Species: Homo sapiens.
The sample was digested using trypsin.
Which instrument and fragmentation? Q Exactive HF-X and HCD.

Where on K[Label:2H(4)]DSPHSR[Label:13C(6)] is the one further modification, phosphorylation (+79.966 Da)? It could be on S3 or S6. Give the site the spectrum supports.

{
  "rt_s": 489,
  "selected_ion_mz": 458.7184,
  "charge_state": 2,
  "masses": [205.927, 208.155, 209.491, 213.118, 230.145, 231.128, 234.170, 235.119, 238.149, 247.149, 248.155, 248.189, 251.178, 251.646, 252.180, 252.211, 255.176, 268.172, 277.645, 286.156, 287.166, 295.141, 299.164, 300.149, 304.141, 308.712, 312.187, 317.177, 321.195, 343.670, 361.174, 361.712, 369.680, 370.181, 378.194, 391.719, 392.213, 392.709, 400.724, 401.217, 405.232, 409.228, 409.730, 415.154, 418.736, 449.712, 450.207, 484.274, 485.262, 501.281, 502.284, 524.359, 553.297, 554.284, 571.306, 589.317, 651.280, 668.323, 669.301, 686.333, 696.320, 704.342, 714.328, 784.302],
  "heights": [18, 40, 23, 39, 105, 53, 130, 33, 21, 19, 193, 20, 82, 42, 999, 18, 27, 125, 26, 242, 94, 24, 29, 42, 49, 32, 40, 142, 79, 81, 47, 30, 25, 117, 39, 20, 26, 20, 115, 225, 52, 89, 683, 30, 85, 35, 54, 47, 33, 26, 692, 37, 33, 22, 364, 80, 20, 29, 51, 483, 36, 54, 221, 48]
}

S3 accounts for y2+ at 268.172, y3+ at 405.232 and y4+ at 502.284, which S6 cannot do. The site of modification is S3; the peptide is K[Label:2H(4)]DS[Phospho]PHSR[Label:13C(6)].

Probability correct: 0.99
Labelled peaks: 268.172 y2+; 405.232 y3+; 502.284 y4+; 251.646 y4++; 248.155 b2+; 415.154 b3+; 484.274 y4-H2O+; 485.262 y4-NH3+; 571.306 y5-H3PO4+; 286.156 y5-H3PO4++; 686.333 y6-H3PO4+; 343.670 y6-H3PO4++; 230.145 b2-H2O+; 231.128 b2-NH3+; 317.177 b3-H3PO4+; 409.730 p-H3PO4++; 449.712 p-H2O++; 450.207 p-NH3++; 235.119 int. PH